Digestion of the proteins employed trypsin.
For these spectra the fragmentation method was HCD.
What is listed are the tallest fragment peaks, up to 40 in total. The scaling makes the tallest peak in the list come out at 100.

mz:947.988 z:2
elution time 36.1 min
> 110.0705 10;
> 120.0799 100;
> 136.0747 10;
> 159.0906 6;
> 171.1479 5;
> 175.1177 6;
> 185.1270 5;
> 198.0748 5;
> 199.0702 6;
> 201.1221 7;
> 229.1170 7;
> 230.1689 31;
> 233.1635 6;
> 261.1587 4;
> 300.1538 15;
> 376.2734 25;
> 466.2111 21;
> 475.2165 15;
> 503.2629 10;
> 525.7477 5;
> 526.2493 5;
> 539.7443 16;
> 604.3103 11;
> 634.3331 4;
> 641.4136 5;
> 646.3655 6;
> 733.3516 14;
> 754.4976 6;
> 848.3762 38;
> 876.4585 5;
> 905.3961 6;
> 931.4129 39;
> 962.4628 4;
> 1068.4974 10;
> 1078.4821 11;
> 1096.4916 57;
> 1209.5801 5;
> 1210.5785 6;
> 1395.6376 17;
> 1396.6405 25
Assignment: [+229.1629]-SGETEDTFIADLVVGL
Reliability: high
Mods: a TMT 6/10/11-plex tag on the N-terminus
Intensity explained: 71%
Bonds covered: 7 of 15
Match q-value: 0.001
Residues whose order the peaks leave open: S1-E3, T7-F8, A10-D11, L12-L16
Assigned peaks: {"b3": 503.2629, "b4": 604.3103, "b5": 733.3516, "b6": 848.3762, "b8": 1096.4916, "b9": 1209.5801, "b11": 1395.6376, "b7-H2O": 931.4129, "b8-H2O": 1078.4821, "a8": 1068.4974, "internal-IA": 185.1270, "internal-DL-CO": 201.1221, "internal-DL": 229.1170, "internal-FI-CO": 233.1635, "internal-FI": 261.1587, "internal-IAD": 300.1538, "immonium F": 120.0799, "intact tag": 230.1689, "b9+i": 1210.5785, "b11+i": 1396.6405}